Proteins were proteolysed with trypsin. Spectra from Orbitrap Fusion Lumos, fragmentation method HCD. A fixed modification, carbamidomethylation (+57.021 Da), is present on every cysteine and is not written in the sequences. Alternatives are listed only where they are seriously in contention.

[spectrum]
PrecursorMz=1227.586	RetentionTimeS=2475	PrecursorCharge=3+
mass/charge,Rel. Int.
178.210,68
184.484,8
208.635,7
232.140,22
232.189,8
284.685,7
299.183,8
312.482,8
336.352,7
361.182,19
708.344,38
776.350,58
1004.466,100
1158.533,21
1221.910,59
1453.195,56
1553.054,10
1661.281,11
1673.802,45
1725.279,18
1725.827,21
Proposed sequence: (pyro)-QVLTQQYGVESSRVDSVGYGETRPVADNATEEGR [low]
Fragment annotation: y2 +GR at 232.14 | y3 +E at 361.18 | y7 at 776.35 | y11 at 1158.53 | y13++ +TR at 708.34 | y19++ at 1004.47 | b15 at 1673.80 | b27++ at 1453.20 | precursor-NH3+++ at 1221.91